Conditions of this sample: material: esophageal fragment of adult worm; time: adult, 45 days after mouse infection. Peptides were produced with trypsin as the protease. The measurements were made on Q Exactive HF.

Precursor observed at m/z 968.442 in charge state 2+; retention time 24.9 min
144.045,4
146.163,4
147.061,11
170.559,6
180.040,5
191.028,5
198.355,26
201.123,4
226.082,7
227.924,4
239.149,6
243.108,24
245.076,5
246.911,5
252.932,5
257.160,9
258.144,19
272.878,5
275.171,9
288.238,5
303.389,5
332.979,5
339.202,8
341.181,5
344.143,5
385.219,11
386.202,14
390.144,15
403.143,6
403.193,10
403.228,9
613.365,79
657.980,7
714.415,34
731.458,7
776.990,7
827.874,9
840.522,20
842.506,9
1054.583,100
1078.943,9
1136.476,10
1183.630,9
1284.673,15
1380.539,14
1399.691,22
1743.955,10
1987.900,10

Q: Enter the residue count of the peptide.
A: It contains 16 residues.

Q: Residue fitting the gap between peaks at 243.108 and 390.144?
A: The separation is 147.036, consistent with methionine (M) with oxidation at residue mass 147.035.

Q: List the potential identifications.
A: NQM[+15.9949]M[+15.9949]DTEPDKTPLQQK
Estimated probability: 99%

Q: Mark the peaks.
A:
- b2-NH3, 226.082
- b2, 243.108
- y2-H2O, 257.160
- y2-NH3, 258.144
- y2, 275.171
- int(PLQ), 339.202
- int(PDK), 341.181
- y3-H2O, 385.219
- y3-NH3, 386.202
- b3, 390.144
- y3, 403.228
- y5, 613.365
- y6, 714.415
- y7, 842.506
- y9, 1054.583
- y10, 1183.630
- y11, 1284.673
- y12, 1399.691

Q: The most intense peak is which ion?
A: m/z 1054.583 is identified as y9, representing the last 9 residues (PDKTPLQQK), charge 1+.

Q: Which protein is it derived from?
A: Calcium-transporting ATPase (A0A5K4EN06), residues 237 to 252; it is shared, with other genes numbering 2.

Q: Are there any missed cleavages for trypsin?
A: Missed sites: 1, after K10.